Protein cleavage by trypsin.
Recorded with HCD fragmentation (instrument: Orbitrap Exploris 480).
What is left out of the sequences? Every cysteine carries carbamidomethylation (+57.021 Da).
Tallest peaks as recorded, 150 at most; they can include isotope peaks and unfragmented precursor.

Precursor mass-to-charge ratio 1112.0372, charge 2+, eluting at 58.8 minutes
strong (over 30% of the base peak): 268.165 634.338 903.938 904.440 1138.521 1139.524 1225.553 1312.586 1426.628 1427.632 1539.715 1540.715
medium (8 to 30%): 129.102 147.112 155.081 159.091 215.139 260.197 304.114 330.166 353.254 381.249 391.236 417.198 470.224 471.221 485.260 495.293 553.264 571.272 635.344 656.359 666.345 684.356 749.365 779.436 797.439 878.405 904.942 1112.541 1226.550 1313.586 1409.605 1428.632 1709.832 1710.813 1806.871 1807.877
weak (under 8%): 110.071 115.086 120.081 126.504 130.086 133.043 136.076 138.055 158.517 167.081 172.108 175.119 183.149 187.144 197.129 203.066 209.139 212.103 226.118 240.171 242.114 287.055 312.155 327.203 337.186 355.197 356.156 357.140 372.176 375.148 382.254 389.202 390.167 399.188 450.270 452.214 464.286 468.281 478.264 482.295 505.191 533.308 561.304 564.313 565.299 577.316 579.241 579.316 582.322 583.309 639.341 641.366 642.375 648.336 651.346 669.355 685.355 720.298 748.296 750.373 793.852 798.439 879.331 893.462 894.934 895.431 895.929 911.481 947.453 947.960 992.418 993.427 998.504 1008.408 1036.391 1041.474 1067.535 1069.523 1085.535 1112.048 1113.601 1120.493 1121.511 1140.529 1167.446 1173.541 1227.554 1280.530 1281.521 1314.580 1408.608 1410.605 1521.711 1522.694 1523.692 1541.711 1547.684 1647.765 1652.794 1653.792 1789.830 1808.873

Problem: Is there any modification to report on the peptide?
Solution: No modification to report.

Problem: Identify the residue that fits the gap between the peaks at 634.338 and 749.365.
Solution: The residue mass of aspartate (D) is 115.027, which matches the gap of 115.027.

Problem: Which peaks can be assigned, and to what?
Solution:
y1-H2O: 129.102
y1-NH3: 130.086
immonium Y: 136.076
y1: 147.112
internal-PG: 155.081
immonium W: 159.091
a2: 187.144
b2-H2O: 197.129
internal-DS: 203.066
b2: 215.139
internal-SPG: 242.114
y2: 260.197
internal-PGL: 268.165
internal-TDS: 304.114
b3-H2O: 312.155
b3: 330.166
internal-SPGL: 355.197
internal-DSPG: 357.140
internal-GWM: 375.148
internal-PGLI: 381.249
internal-PGLI M+1: 382.254
a4: 389.202
internal-PYE: 390.167
y3: 391.236
b4-H2O: 399.188
b4: 417.198
internal-PGLIN: 495.293
internal-PYED: 505.191
b6-H2O: 553.264
b6: 571.272
y4: 577.316
internal-PGLINS: 582.322
y5: 634.338
y5 M+1: 635.344
a7: 656.359
b7-H2O: 666.345
b7: 684.356
b7 M+1: 685.355
internal-PYEDGW: 748.296
y6: 749.365
y6 M+1: 750.373
b8-H2O: 779.436
b8: 797.439
b8 M+1: 798.439
y7: 878.405
y16-H2O^2: 894.934
y16-NH3^2: 895.431
y16-NH3^2 M+1: 895.929
y16^2: 903.938
y16^2 M+1: 904.440
y16^2 M+2: 904.942
b9: 911.481
y17^2: 947.453
y17^2 M+1: 947.960
y8: 1041.474
b11-H2O: 1067.535
y9: 1138.521
y9 M+1: 1139.524
y9 M+2: 1140.529
y10: 1225.553
y10 M+1: 1226.550
y10 M+2: 1227.554
y11: 1312.586
y11 M+1: 1313.586
y11 M+2: 1314.580
y12-H2O: 1408.608
y12-NH3: 1409.605
y12-NH3 M+1: 1410.605
y12: 1426.628
y12 M+1: 1427.632
y12 M+2: 1428.632
y13-H2O: 1521.711
y13-NH3: 1522.694
y13-NH3 M+1: 1523.692
y13: 1539.715
y13 M+1: 1540.715
y13 M+2: 1541.711
y14: 1652.794
y14 M+1: 1653.792
y15: 1709.832
y16-NH3: 1789.830
y16: 1806.871
y16 M+1: 1807.877
y16 M+2: 1808.873

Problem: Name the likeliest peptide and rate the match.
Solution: LTDSPGLINSSPYEDGWMIK, 99%

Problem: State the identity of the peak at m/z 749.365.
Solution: The peak at m/z 749.365 belongs to y6, i.e. the last 6 residues (DGWMIK), charge 1+.